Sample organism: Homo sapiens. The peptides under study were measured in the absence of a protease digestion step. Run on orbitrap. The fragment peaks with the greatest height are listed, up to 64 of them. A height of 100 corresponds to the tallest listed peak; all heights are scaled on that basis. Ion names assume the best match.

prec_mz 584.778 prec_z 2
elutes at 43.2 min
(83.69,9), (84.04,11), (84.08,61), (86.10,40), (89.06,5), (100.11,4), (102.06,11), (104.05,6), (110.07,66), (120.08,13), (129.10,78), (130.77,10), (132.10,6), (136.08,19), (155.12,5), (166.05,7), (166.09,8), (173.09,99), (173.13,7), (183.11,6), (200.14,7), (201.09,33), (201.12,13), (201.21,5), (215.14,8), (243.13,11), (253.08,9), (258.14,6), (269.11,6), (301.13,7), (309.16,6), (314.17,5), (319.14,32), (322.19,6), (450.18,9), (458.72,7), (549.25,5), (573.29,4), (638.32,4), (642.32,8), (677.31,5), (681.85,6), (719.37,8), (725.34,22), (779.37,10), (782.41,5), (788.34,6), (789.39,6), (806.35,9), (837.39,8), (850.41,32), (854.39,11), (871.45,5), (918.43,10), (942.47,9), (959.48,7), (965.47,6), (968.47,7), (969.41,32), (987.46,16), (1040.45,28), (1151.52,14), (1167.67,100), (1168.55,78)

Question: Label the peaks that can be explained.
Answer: y2 +HY = 319.14; y3 +M = 450.18; y4 +V = 549.25; y5 +Q = 677.31; y6 +E = 806.35; y7 +Y = 969.41; y8 +A = 1040.45; b2 +KA = 200.14; b6 = 719.37; b7 +M = 850.41; b8 +H = 987.46; y2-H2O = 301.13; y6-H2O = 788.34; b2-NH3 = 183.11; a8 = 959.48; prec = 1168.55; imm E-H2O = 84.04; imm K-NH3 = 84.08; imm E = 102.06; imm M = 104.05; imm H = 110.07; imm Y = 136.08

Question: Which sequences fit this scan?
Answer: KAYEQVMHY
Posterior probability: 0.99

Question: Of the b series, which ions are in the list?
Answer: b2, b6, b7 and b8.

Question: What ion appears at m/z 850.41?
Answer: The ion b7 gives the peak at m/z 850.41; it corresponds to the first 7 residues (KAYEQVM), charge 1+.

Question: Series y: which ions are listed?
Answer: y2, y3, y4, y5, y6, y7 and y8.